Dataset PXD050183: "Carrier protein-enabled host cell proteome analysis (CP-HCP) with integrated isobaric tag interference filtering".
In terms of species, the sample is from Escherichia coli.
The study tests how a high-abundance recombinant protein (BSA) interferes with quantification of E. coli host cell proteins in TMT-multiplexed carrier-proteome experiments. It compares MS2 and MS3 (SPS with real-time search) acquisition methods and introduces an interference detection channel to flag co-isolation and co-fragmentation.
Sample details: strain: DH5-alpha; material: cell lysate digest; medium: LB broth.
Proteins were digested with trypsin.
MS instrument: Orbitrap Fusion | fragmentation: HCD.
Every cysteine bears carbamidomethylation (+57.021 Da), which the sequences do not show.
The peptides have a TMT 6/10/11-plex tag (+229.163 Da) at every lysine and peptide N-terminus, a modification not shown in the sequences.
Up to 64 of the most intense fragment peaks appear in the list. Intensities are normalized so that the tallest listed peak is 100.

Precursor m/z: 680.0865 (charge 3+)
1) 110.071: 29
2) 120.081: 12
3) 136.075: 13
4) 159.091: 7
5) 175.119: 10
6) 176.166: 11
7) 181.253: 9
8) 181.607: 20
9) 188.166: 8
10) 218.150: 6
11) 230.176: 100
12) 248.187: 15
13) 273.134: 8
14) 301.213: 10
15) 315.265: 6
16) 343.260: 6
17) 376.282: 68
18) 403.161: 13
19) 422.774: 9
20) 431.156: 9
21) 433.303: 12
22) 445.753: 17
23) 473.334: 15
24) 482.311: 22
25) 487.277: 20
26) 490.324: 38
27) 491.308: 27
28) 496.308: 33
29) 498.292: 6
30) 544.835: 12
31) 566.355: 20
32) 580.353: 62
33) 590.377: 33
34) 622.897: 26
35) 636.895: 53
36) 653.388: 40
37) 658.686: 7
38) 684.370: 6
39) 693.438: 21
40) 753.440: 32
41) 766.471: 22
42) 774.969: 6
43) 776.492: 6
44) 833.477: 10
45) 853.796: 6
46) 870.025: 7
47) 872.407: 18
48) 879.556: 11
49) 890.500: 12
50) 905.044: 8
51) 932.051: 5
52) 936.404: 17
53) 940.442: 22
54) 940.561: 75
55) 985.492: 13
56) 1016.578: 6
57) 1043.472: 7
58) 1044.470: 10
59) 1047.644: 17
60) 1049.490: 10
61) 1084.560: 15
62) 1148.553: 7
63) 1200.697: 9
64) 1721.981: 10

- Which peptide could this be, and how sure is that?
  1) AAN[Deamidated]KFPAIIYGGK (prob. 0.98)

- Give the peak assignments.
  y1+ +K at 376.282; y2+ +G at 433.303; y3+ +G at 490.324; y4+ +Y at 653.388; y5+ +I at 766.471; y6+ +I at 879.556; y8+ +PA at 1047.644; y10++ +KF at 776.492; b1+ +A at 301.213; b3+ +AN[Deamidated] at 487.277; b4++ +K at 422.774; b5++ +F at 496.308; b6++ +P at 544.835; b7++ +A at 580.353; b8++ +I at 636.895; b9++ +I at 693.438; b10++ +Y at 774.969; Imm-F at 120.081; Imm-Y at 136.075

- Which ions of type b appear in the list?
  b1, b3, b4, b5, b6, b7, b8, b9 and b10.

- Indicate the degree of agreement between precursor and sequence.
  Error in ppm: +7.1 (calculated m/z 680.0817).